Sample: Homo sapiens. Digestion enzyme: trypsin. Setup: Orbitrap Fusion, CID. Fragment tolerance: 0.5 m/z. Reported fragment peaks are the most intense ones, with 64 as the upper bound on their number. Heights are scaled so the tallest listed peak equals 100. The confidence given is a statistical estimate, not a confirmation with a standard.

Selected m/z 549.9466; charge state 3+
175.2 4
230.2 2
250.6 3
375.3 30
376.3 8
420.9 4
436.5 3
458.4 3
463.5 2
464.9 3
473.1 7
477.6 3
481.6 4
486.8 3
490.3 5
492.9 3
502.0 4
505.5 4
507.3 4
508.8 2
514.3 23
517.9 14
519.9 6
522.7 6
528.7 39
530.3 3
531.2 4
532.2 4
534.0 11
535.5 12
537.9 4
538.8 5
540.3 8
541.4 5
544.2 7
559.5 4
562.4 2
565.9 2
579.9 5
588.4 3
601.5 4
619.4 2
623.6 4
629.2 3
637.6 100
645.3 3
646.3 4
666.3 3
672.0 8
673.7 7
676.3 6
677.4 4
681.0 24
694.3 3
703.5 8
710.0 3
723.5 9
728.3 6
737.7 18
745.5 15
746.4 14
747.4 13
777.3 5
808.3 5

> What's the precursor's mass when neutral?
It is 1646.818 Da, since (m/z − 1.00728) × 3 gives that value.

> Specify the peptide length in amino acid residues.
Number of residues: 12.

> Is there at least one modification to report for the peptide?
Yes, the peptide bears a TMT 6/10/11-plex tag on the N-terminus and carbamidomethylation on C6.

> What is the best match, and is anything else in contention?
{"(+229.16)-NRGPGC(+57.02)TWDSLR": "99%"}

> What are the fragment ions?
y1 (175.2) | y3 (375.3) | y4 (490.3) | y5 (676.3) | b9^2+ (637.6) | b10^2+ (681.0) | b11^2+ (737.7) | b10-H2O^2+ (672.0) | y3 isotope (376.3)

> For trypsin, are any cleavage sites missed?
The chain stayed uncut after R2, which makes 1.